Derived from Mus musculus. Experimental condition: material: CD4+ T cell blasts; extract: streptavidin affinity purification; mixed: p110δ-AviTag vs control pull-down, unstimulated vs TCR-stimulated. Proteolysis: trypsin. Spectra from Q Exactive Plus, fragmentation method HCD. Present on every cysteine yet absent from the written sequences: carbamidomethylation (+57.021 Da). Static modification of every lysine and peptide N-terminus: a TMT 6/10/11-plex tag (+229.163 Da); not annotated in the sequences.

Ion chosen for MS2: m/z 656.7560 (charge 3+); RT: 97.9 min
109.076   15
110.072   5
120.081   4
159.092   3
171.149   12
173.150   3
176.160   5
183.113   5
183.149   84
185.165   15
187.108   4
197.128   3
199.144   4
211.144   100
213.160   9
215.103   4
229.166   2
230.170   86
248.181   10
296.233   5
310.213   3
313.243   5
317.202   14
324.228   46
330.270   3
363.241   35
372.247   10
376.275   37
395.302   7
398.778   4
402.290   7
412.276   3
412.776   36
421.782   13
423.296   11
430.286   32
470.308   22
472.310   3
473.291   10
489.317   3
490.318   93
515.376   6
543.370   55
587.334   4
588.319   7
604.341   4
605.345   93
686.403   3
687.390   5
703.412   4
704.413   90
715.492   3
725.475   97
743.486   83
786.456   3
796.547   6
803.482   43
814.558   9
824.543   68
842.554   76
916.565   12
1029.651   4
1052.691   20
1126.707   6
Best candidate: SILLSVPLLVVDNK, high
Modifications: only the fixed ones; Elemental formula: C86[13C]8H164N18[15N]2O24; Calculated mass: 1967.2436 Da; Precursor mass error: +1.3 ppm; Matched intensity: 86%; Backbone bonds with an ion: 12 of 13; Protein: Coatomer subunit alpha (Copa, Q8CIE6); Protein positions: 1031-1044; Taxon: Mus musculus; Precursor neutral mass: 1967.246 Da
Marked peaks:
109.076   15 ?
110.072   5 ?
120.081   4 ?
159.092   3 ?
171.149   12 internal VV-CO
173.150   3 ?
176.160   5 ?
183.113   5 ?
183.149   84 internal PL-CO
185.165   15 internal LV-CO
187.108   4 internal SV
197.128   3 internal VP
199.144   4 internal VV
211.144   100 internal PL
213.160   9 internal LV
215.103   4 internal VD
229.166   2 ?
230.170   86 cleaved tag
248.181   10 ?
296.233   5 ?
310.213   3 internal VPL
313.243   5 ?
317.202   14 b1
324.228   46 internal PLL
330.270   3 ?
363.241   35 ?
372.247   10 ?
376.275   37 y1
395.302   7 ?
398.778   4 ?
402.290   7 a2
412.276   3 b2-H2O
412.776   36 ?
421.782   13 ?
423.296   11 internal VPLL
430.286   32 b2
470.308   22 ?
472.310   3 y2-H2O
473.291   10 y2-NH3
489.317   3 ?
490.318   93 y2
515.376   6 a3
543.370   55 b3
587.334   4 y3-H2O
588.319   7 y3-NH3
604.341   4 ?
605.345   93 y3
686.403   3 y4-H2O
687.390   5 y4-NH3
703.412   4 ?
704.413   90 y4
715.492   3 a5
725.475   97 b5-H2O
743.486   83 b5
786.456   3 y5-NH3
796.547   6 ?
803.482   43 y5
814.558   9 a6
824.543   68 b6-H2O
842.554   76 b6
916.565   12 y6
1029.651   4 y7
1052.691   20 b8
1126.707   6 y8